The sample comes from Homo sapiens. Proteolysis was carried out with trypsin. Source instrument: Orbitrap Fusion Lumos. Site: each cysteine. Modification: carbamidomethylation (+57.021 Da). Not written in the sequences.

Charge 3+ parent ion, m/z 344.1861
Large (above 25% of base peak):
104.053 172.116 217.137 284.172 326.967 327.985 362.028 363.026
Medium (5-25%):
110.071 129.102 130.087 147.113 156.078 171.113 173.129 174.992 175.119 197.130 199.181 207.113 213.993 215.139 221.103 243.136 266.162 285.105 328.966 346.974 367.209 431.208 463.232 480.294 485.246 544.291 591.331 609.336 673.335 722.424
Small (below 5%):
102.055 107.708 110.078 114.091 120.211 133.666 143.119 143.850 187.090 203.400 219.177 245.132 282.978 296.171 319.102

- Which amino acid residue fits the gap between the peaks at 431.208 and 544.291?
  The gap amounts to 113.083; the matching residue is leucine or isoleucine (L/I) at residue mass 113.084.

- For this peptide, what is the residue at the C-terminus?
  Lysine, symbol K.

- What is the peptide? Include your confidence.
  1. MILEIM[+15.9949]HK [0.99]

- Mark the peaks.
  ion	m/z
y1	147.113
y2	284.172
y3	431.208
y4	544.291
y5	673.335
b2	245.132
y1-H2O	129.102
y1-NH3	130.087
y2-H2O	266.162
y3-CH4SO	367.209
y4-CH4SO	480.294
y5-CH4SO	609.336
y6-CH4SO	722.424
a2	217.137
E immonium	102.055
M immonium	104.053
H immonium	110.071

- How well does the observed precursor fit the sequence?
  The calculated m/z equals 344.1856; accordingly, the error equals +1.3 ppm.

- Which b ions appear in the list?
  b2.